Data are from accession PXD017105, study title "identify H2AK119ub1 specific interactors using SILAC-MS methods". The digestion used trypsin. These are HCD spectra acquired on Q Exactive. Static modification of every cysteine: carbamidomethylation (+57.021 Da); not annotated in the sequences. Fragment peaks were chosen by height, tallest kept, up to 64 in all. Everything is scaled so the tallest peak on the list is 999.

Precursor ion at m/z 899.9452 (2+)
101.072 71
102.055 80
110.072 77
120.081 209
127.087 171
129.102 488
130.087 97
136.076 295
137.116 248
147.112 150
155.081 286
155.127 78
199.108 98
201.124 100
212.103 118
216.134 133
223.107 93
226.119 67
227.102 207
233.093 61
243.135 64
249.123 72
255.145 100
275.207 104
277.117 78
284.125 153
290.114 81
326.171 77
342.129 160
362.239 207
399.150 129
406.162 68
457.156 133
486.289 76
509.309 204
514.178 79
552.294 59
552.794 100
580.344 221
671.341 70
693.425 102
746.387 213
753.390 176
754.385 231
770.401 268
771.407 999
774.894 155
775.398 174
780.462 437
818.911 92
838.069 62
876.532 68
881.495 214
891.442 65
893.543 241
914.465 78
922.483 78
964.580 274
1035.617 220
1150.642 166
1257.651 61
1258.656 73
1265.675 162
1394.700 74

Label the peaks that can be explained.
| m/z | ion |
|---|---|
| 147.112 | y1 +K |
| 275.207 | y2 +K |
| 362.239 | y3 +S |
| 509.309 | y4 +F |
| 580.344 | y5 +A |
| 693.425 | y6 +L |
| 780.462 | y7 +S |
| 893.543 | y8 +I |
| 964.580 | y9 +A |
| 1035.617 | y10 +A |
| 1150.642 | y11 +D |
| 1265.675 | y12 +D |
| 746.387 | y14(2+) +PE |
| 774.894 | y15(2+) +G |
| 129.102 | y1-H2O |
| 130.087 | y1-NH3 |
| 233.093 | b2-H2O |
| 290.114 | b3-H2O |
| 223.107 | a2 |
| 284.125 | int(GPE) |
| 342.129 | int(PED) |
| 399.150 | int(GPED) |
| 457.156 | int(PEDD) |
| 102.055 | immonium E |
| 120.081 | immonium F |
| 136.076 | immonium Y |
| 775.398 | y15(2+) iso1 |

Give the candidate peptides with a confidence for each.
YSGPEDDAAISLAFSKK [near certain]